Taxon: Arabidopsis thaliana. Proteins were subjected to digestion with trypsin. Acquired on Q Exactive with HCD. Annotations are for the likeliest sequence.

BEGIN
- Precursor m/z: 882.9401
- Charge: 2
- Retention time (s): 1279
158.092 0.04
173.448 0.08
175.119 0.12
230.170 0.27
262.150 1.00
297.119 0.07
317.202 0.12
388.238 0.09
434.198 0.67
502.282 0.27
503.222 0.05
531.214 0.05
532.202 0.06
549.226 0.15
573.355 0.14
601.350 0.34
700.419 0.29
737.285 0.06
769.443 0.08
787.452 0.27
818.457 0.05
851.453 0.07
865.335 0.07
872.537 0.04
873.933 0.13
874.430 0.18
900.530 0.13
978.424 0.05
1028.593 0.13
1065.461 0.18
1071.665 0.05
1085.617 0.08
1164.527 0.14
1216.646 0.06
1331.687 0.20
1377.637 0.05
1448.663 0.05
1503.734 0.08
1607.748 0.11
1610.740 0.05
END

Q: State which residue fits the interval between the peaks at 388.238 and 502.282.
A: Difference 114.044, in line with asparagine (N) (residue mass 114.043).

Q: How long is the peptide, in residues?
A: Its length is 15 residues.

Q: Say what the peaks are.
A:
158.092  y1-NH3
175.119  y1
230.170  whole tag
262.150  y2
317.202  b1
388.238  b2
434.198  y4
502.282  b3
531.214  y5-H2O
532.202  y5-NH3
549.226  y5
573.355  a4
601.350  b4
700.419  b5
737.285  y7
769.443  b6-H2O
787.452  b6
872.537  a7
873.933  precursor-H2O++
874.430  precursor-NH3++
900.530  b7
978.424  y9
1028.593  b8
1065.461  y10
1085.617  b9
1164.527  y11
1216.646  b10
1331.687  b11
1377.637  y13
1448.663  y14
1503.734  b13

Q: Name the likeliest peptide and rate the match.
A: [TMT6plex]-SANVVSIQGMN[Deamidated]GDSR, probability 0.99

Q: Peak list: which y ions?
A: y1, y2, y4, y5, y7, y9, y10, y11, y13 and y14.

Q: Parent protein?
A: Protein TOPLESS (TPL, Q94AI7), residues 712 to 726 (shared; other genes: 3).